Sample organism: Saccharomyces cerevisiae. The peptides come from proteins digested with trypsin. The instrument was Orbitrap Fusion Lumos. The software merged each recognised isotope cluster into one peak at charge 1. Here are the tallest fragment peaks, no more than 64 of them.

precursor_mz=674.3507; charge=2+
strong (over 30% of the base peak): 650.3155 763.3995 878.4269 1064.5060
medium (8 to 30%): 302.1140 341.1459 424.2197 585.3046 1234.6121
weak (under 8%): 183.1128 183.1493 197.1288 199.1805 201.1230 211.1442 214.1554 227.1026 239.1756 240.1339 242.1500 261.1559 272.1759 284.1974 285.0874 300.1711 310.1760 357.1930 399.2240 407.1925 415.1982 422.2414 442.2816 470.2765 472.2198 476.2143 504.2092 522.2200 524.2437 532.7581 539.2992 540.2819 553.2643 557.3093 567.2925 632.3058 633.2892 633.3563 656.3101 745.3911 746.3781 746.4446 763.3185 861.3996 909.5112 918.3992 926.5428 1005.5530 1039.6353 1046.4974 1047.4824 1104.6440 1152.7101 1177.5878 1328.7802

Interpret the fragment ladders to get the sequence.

With a charge of 2+, the precursor at m/z 674.3507 amounts to 1346.687 Da as a neutral molecule.

y series read C-terminus first; origin at water plus a proton (19.018):
y2 310.1760: +291.1582 = a gap (could be K + Y, in either order)
y3 424.2197: +114.0437 = N
y4 553.2643: +129.0446 = E
y5 650.3155: +97.0512 = P
y6 763.3995: +113.0840 = L/I
y7 878.4269: +115.0274 = D
y8 1064.5060: +186.0791 = W
y9 1177.5878: +113.0818 = L/I
y10 1234.6121: +57.0243 = G
From the last y ion to the intact peptide (MH+): 113.08 = L/I

b ions, from the N-terminus, starting at a proton (1.007):
b ion 284.1974: +283.1901 = residues not identified by this step
b ion 470.2765: +186.0791 = W
b ion 585.3046: +115.0281 = D

From these steps alone: LGLWDLPEN[291.1582 Da]. L is written for L/I.

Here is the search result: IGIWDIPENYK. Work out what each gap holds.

291.1582: YK, 291.158 by calculation
Calculated mass 1346.687 Da; observed 1346.687 Da.

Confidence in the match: 0.99
Fragment annotation:
- 310.1760: y2 +YK
- 424.2197: y3 +N
- 553.2643: y4 +E
- 650.3155: y5 +P
- 763.3995: y6 +I
- 878.4269: y7 +D
- 1064.5060: y8 +W
- 532.7581: y8++
- 1177.5878: y9 +I
- 1234.6121: y10 +G
- 284.1974: b3 +IGI
- 470.2765: b4 +W
- 585.3046: b5 +D
- 407.1925: y3-NH3
- 632.3058: y5-H2O
- 633.2892: y5-NH3
- 745.3911: y6-H2O
- 746.3781: y6-NH3
- 861.3996: y7-NH3
- 1046.4974: y8-H2O
- 1047.4824: y8-NH3
- 524.2437: y8-NH3++
- 567.2925: b5-H2O
- 442.2816: a4
- 557.3093: a5
- 183.1493: IP-CO internal
- 211.1442: IP internal
- 227.1026: PE internal
- 272.1759: IW-CO internal
- 300.1711: IW internal
- 302.1140: WD internal
- 341.1459: PEN internal
- 357.1930: GIW internal
- 415.1982: IWD internal
- 472.2198: GIWD internal
- 504.2092: PENY internal